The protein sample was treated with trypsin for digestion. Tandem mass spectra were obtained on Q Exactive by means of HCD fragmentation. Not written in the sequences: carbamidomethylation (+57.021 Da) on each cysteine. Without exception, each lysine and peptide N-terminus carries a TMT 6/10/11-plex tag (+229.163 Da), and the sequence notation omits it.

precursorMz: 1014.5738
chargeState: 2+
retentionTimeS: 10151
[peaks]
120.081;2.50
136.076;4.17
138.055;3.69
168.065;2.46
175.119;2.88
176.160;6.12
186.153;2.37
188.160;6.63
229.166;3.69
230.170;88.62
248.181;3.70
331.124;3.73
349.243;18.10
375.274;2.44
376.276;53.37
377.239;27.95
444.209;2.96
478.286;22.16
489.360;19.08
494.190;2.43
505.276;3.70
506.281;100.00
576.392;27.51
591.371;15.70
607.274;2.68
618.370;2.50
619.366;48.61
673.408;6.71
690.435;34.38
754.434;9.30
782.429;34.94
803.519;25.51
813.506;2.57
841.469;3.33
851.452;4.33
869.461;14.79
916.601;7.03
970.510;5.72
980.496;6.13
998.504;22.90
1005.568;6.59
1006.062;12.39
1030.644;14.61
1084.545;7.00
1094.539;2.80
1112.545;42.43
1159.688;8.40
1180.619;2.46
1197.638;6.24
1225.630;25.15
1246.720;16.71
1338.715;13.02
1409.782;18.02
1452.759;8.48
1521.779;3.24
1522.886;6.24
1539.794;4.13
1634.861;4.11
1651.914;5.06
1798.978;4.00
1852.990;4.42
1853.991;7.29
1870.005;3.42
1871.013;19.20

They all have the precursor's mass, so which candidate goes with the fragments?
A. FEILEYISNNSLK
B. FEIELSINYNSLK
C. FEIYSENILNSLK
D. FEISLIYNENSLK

C (FEIYSENILNSLK).

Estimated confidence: confident, 99%
Matched peaks:
- b2, 506.281
- whole tag, 230.170
- y1, 376.276
- b3, 619.366
- b7, 1112.545
- b4, 782.429
- y4, 690.435
- b1, 377.239
- y3, 576.392
- y5, 803.519
- b8, 1225.630
- b6, 998.504
- a2, 478.286
- y2, 489.360
- a1, 349.243
- y10, 1409.782
- y9, 1246.720
- a3, 591.371
- b5, 869.461
- y7, 1030.644
- b9, 1338.715
- parent-NH3++, 1006.062
- a4, 754.434
- b10, 1452.759
- y8, 1159.688
- y6, 916.601
- a7, 1084.545
- y4-NH3, 673.408
- parent-H2O++, 1005.568
- a8, 1197.638
- b6-H2O, 980.496
- a6, 970.510
- y12, 1651.914
- b5-H2O, 851.452
- imm. Y, 136.076
- b11, 1539.794
- b12-H2O, 1634.861
- int(SEN), 331.124
- a5, 841.469
- b11-H2O, 1521.779
- int(SENI), 444.209
- b7-H2O, 1094.539
- imm. F, 120.081
- int(YSEN), 494.190